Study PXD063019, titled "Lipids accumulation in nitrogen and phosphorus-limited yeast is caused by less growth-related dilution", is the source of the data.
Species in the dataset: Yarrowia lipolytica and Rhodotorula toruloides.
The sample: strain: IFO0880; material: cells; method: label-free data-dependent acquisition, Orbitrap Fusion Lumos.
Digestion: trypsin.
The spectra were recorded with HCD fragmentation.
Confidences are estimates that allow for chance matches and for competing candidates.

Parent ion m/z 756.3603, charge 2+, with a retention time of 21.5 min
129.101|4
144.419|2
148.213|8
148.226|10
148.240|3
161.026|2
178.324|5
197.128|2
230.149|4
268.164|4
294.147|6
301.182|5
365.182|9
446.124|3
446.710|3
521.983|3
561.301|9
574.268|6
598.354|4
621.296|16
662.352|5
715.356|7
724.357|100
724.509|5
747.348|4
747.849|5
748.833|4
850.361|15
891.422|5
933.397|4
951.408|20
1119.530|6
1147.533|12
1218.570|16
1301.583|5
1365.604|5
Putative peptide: RVYSN[+0.9840]NDTPVAM[+15.9949]K, probability 98%
Mods: deamidation on N5 and oxidation on M12 | Formula: C63H102N18O23S | Calculated mass: 1510.7086 Da | Error: -1.7 ppm | Share of listed intensity explained: 80% | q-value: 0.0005 | Source protein: Elongation factor 1-gamma 1 (FGENESH: predicted gene_11.40, A0A0K3CL51) | Protein positions: 273-285 | Protein's organism: Rhodotorula toruloides | Neutral mass: 1510.706 Da | Stretches of unproven order: R1-N5, N6-D7, P9-V10
Interpreted peaks:
m/z 129.101: y1-18
m/z 197.128: internal-PV
m/z 230.149: y2-64
m/z 268.164: internal-PVA
m/z 294.147: y2
m/z 365.182: y3
m/z 561.301: y5
m/z 574.268: b10(2+)
m/z 598.354: y6-64
m/z 621.296: b5
m/z 662.352: y6
m/z 724.357: precursor-64(2+)
m/z 747.348: precursor-18(2+)
m/z 747.849: precursor-17(2+)
m/z 850.361: b7
m/z 891.422: y8
m/z 933.397: b8-18
m/z 951.408: b8
m/z 1119.530: a10
m/z 1147.533: b10
m/z 1218.570: b11
m/z 1365.604: b12